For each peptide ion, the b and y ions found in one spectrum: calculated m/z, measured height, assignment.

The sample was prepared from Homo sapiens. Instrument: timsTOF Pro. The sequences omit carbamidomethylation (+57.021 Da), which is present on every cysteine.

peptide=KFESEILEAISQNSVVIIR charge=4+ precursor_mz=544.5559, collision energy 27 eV
500.355 695 [y4] / 599.424 901 [y5]
686.456 475 [y6] / 734.372 828 [b6]
800.499 804 [y7] / 847.456 670 [b7]
928.557 463 [y8] / 1015.589 999 [y9]

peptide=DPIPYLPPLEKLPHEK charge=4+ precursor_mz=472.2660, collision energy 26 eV
213.087 512 [b2] / 276.155 519 [y2]
326.171 666 [b3] / 413.214 416 [y3]
423.224 307 [b4] / 440.748 999 [y7 2+]
497.290 199 [y8 2+] / 510.267 551 [y4]
545.816 583 [y9 2+] / 586.287 295 [b5]
594.343 980 [y10 2+] / 623.351 352 [y5]
699.371 166 [b6] / 751.446 160 [y6]
880.489 916 [y7] / 993.573 135 [y8]
1090.625 320 [y9]

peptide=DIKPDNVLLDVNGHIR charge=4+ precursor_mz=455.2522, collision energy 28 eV
288.203 584 [y2] / 482.283 999 [y4]
596.326 726 [y5] / 683.336 481 [b6]
695.395 565 [y6] / 810.422 688 [y7]
923.506 584 [y8]

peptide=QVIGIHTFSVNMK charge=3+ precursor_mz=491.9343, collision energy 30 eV
278.153 265 [y2] / 392.196 999 [y3]
482.239 802 [y8 2+] / 491.265 431 [y4]
492.269 454 [b9 2+] / 567.292 764 [y10 2+]
578.297 696 [y5] / 623.834 605 [y11 2+]
725.365 605 [y6] / 826.413 454 [y7]
963.472 795 [y8]

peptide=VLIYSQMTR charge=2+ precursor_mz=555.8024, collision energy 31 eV
213.160 215 [b2] / 276.167 367 [y2]
326.244 280 [b3] / 407.207 134 [y3]
535.266 28 [y4] / 622.298 896 [y5]
785.361 999 [y6] / 898.445 787 [y7]
1011.529 75 [y8]

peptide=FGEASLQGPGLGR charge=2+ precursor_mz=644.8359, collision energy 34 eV
232.140 710 [y2] / 334.140 543 [b3]
405.177 692 [b4] / 499.299 999 [y5]
556.320 657 [y6] / 605.293 780 [b6]
684.379 166 [y7] / 797.463 675 [y8]
884.495 798 [y9] / 955.532 596 [y10]

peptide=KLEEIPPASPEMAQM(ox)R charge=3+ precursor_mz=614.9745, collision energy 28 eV
371.229 377 [b3] / 439.697 763 [y7 2+]
500.271 858 [b4] / 613.356 999 [b5]
615.784 867 [y11 2+] / 652.291 396 [y5]
710.408 509 [b6] / 781.333 537 [y6]
878.386 877 [y7] / 878.498 198 [b8]
1191.626 396 [b11]

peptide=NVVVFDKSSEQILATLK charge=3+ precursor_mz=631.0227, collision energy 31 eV
260.197 560 [y2] / 313.187 367 [b3]
361.245 464 [y3] / 432.282 306 [y4]
545.366 678 [y5] / 553.280 102 [b10 2+]
609.359 382 [y11 2+] / 617.309 275 [b11 2+]
658.450 525 [y6] / 666.872 999 [y12 2+]
673.851 46 [b12 2+] / 740.406 377 [y13 2+]
786.508 362 [y7] / 789.940 500 [y14 2+]
839.475 673 [y15 2+] / 889.478 173 [b8]
915.551 331 [y8] / 976.510 336 [b9]
1002.583 438 [y9] / 1089.615 209 [y10]
1332.737 245 [y12]

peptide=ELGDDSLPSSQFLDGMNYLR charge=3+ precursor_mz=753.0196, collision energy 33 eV
377.189 354 [y6 2+] / 415.182 488 [b4]
451.266 337 [y3] / 530.209 365 [b5]
564.779 443 [y9 2+] / 565.309 477 [y4]
617.241 500 [b6] / 696.350 455 [y5]
730.325 600 [b7] / 753.371 999 [y6]
764.367 399 [y13 2+] / 820.909 674 [y14 2+]
827.378 432 [b8] / 868.398 488 [y7]
914.410 163 [b9] / 981.482 387 [y8]
1001.442 230 [b10] / 1128.551 393 [y9]
1129.501 247 [b11] / 1343.641 241 [y11]